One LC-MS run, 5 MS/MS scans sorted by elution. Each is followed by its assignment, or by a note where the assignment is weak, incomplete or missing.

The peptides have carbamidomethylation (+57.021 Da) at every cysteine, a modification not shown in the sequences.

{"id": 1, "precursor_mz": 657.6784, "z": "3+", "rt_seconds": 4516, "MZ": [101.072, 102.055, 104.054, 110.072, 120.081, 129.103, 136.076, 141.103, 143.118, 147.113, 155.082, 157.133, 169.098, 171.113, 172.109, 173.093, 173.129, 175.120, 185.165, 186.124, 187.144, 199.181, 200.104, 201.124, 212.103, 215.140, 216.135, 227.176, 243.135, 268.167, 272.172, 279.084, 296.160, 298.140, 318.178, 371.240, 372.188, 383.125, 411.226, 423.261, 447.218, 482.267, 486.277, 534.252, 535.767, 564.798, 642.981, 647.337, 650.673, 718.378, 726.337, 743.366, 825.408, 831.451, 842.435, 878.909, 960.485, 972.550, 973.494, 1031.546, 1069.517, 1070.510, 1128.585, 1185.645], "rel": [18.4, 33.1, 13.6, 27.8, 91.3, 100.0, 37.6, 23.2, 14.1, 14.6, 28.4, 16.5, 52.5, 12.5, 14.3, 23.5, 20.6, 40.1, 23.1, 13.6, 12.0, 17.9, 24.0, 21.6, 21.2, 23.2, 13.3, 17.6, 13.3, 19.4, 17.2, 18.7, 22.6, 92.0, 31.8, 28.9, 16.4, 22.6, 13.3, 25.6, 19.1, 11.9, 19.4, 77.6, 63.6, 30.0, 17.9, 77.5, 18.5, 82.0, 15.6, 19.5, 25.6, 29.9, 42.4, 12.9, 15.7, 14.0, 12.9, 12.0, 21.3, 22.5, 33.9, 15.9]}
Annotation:
* 102.055 = imm. E
* 129.103 = y1-H2O
* 147.113 = y1
* 155.082 = b2-H2O
* 173.093 = b2
* 186.124 = y2-H2O
* 268.167 = b3-H2O
* 298.140 = internal PAE
* 318.178 = y4
* 411.226 = internal PAEL
* 447.218 = y5
* 534.252 = y6
* 564.798 = y12 2+
* 647.337 = y7
* 718.378 = y8
* 726.337 = b8-NH3
* 743.366 = b8
* 825.408 = b9-NH3
* 831.451 = y9
* 842.435 = b9
* 960.485 = y10
* 1031.546 = y11
* 1128.585 = y12
Proposed peptides:
1. ATLNGTANVPAELALSEGGGK as its M+1 isotope, probability 0.99

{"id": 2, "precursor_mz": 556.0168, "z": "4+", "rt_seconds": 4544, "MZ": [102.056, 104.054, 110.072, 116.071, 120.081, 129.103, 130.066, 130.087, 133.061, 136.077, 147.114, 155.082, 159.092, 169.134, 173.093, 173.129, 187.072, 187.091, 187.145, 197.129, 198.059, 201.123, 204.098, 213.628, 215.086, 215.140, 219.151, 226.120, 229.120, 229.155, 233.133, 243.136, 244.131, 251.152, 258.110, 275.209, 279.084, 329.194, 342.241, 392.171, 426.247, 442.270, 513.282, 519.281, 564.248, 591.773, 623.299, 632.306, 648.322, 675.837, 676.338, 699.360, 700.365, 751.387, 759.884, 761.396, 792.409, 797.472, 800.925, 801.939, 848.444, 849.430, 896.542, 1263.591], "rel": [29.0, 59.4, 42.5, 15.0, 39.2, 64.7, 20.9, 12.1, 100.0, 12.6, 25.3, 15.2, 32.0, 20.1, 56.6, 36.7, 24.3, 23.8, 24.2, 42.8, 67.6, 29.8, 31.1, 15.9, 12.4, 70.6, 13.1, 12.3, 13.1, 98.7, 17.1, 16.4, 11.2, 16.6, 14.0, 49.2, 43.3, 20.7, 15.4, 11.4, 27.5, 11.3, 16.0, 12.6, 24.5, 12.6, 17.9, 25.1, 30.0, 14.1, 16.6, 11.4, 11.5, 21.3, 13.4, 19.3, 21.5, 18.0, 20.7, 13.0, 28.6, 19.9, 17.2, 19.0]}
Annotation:
* 102.056 = imm. E
* 104.054 = imm. M
* 110.072 = imm. H
* 129.103 = y1-H2O
* 130.087 = y1-NH3
* 147.114 = y1
* 215.086 = b2-CH4SO
* 275.209 = y2
* 279.084 = b2
* 392.171 = b3
* 519.281 = y4
* 564.248 = b10 2+
* 623.299 = internal PSHLGM
* 648.322 = y5
* 700.365 = y12 2+
* 761.396 = y6
* 792.409 = y14 2+
* 848.444 = y7
Proposed peptides:
1. MM(ox)LEDPSHLGMISLEEDKK as its M+2 isotope, probability 0.55
2. M(ox)MLEDPSHLGMISLEEDKK as its M+2 isotope, probability 0.45
Too few site-determining ions to place the modification firmly.

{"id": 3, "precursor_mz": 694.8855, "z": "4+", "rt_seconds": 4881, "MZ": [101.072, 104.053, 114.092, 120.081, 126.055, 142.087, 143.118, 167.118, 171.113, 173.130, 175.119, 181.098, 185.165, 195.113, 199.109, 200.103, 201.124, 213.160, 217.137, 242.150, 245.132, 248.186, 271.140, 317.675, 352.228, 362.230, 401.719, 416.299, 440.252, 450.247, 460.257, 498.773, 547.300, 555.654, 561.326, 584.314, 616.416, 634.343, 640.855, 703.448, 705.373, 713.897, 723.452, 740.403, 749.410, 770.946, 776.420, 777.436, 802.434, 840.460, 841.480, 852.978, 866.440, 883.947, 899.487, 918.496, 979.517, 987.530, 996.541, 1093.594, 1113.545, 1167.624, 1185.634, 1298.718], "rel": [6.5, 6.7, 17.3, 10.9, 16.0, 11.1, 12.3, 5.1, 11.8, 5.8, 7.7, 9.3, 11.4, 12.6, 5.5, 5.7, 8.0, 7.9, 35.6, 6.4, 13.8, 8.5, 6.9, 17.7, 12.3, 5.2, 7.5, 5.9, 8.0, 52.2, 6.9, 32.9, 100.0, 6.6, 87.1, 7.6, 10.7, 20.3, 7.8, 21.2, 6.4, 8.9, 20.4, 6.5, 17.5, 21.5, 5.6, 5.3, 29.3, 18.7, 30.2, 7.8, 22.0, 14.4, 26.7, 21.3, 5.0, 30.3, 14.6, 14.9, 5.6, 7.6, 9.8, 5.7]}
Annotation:
* 101.072 = imm. Q
* 120.081 = imm. F
* 143.118 = a2
* 167.118 = internal PP-CO
* 171.113 = b2
* 175.119 = y1
* 181.098 = internal PT-H2O
* 185.165 = internal VL-CO
* 195.113 = internal PP
* 199.109 = internal PT
* 200.103 = internal QA
* 213.160 = internal VL
* 242.150 = internal LQ
* 271.140 = internal QAA
* 317.675 = y5 2+
* 401.719 = y7 2+
* 440.252 = internal PTLQ
* 450.247 = y8 2+
* 460.257 = internal PPPPA
* 498.773 = y9 2+
* 547.300 = y10 2+
* 584.314 = b11-H2O 2+
* 634.343 = y5
* 640.855 = b12-H2O 2+
* 713.897 = b13 2+
* 740.403 = b14-H2O 2+
* 749.410 = b14 2+
* 776.420 = b15-NH3 2+
* 802.434 = y7
* 840.460 = b8
* 899.487 = y8
* 979.517 = y9-NH3
* 987.530 = b9
* 996.541 = y9
* 1093.594 = y10
* 1167.624 = b11-H2O
* 1185.634 = b11
* 1298.718 = b12
Proposed peptides:
1. AVVLRGEDFPTLQAALPPPPAPPQHR as its M+2 isotope, probability 0.99

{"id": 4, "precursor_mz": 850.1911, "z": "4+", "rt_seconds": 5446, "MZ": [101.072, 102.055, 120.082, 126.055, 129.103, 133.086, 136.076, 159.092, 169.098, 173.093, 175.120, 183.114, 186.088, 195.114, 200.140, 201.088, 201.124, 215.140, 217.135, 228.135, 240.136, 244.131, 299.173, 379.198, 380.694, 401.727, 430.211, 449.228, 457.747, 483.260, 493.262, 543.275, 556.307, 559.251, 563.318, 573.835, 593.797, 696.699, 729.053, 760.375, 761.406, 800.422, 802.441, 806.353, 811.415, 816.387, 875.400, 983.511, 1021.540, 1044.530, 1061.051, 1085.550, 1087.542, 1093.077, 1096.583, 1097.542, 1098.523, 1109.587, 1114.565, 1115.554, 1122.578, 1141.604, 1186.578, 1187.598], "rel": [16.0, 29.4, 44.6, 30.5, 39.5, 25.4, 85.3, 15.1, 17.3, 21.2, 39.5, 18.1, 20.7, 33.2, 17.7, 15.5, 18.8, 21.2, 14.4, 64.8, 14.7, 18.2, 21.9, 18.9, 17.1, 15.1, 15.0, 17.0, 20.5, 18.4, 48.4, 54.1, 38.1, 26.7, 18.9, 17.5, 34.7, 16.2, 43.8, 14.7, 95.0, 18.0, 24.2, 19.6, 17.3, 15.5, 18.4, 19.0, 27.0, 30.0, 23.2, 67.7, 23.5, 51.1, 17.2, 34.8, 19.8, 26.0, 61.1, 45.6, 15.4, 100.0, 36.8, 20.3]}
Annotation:
* 102.055 = imm. E
* 120.082 = imm. F
* 136.076 = imm. Y
* 173.093 = internal AE-CO
* 175.120 = y1
* 186.088 = internal NA
* 195.114 = internal PP
* 200.140 = a2
* 201.088 = internal AE
* 215.140 = internal IT
* 228.135 = b2
* 299.173 = b3
* 379.198 = internal PPPS
* 380.694 = y5 2+
* 430.211 = internal PFNA
* 449.228 = b8-NH3 2+
* 457.747 = b8 2+
* 493.262 = b9 2+
* 543.275 = y8 2+
* 556.307 = b5
* 559.251 = internal PFNAE
* 563.318 = internal PPPSAL
* 593.797 = y9 2+
* 696.699 = y18 3+
* 729.053 = y19 3+
* 760.375 = y5
* 761.406 = y20 3+
* 800.422 = b7
* 811.415 = y6-CH4SO
* 875.400 = y6
* 1044.530 = y18 2+
* 1085.550 = y8
* 1093.077 = y19 2+
* 1096.583 = b21-H2O 2+
* 1097.542 = b10-NH3
* 1114.565 = b10
* 1141.604 = y20 2+
* 1186.578 = y9
Proposed peptides:
1. INAKEPFNAEPPPSALVASYITPIDM(ox)FYKR as its M+2 isotope, probability 0.90

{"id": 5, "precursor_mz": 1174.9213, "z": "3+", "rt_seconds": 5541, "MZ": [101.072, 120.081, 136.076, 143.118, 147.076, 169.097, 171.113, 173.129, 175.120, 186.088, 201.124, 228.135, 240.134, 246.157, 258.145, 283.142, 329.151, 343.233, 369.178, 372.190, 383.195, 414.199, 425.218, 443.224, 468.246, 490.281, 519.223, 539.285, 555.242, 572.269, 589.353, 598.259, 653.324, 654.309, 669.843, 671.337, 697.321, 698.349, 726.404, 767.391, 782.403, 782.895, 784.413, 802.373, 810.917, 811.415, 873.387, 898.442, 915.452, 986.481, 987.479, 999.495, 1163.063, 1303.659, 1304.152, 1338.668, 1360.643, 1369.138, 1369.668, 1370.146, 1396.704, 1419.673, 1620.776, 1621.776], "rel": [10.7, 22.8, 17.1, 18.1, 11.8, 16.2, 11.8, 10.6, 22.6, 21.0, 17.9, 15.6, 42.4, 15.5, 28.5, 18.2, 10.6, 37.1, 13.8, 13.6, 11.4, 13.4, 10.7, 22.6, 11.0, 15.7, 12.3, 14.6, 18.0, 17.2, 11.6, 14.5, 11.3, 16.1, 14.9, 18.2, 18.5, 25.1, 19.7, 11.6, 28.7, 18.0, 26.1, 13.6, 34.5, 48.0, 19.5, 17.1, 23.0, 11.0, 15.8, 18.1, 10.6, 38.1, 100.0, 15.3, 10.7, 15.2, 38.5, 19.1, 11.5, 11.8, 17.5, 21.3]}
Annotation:
* 101.072 = imm. Q
* 120.081 = imm. F
* 143.118 = internal GI-CO
* 169.097 = internal PA
* 171.113 = internal GI
* 173.129 = a2
* 175.120 = y1
* 186.088 = internal NA
* 201.124 = b2
* 228.135 = internal IN
* 240.134 = b3-H2O
* 246.157 = y2
* 258.145 = b3
* 283.142 = internal PGQ
* 372.190 = internal SGIN
* 414.199 = internal NAEV
* 468.246 = b5-NH3
* 490.281 = y4
* 539.285 = b6-NH3
* 589.353 = y5
* 598.259 = internal PGQWE
* 669.843 = y12 2+
* 698.349 = y13 2+
* 726.404 = y6
* 767.391 = b8-NH3
* 782.403 = y15 2+
* 784.413 = b8
* 810.917 = y16 2+
* 811.415 = y16 2+ iso1
* 898.442 = y8
* 915.452 = b9
* 999.495 = y9
* 1303.659 = y24 2+
* 1304.152 = y24 2+ iso1
* 1338.668 = y12
* 1360.643 = y25-NH3 2+
* 1369.138 = y25 2+
Proposed peptides:
1. ISGINAEVMPGQWEFQIGPAGPLETGDHVMIAR as its M+2 isotope, probability 0.65
2. ISGINAEVMPGQWEFQ(deam)IGPAGPLETGDHVMIAR as its M+1 isotope, probability 0.20
A deamidated peptide is hard to tell from a heavier isotope of the unmodified one.

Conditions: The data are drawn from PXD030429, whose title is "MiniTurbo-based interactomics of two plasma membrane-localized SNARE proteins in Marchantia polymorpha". Sample species: Marchantia polymorpha. Digestion: trypsin. Measured on Q Exactive (HCD).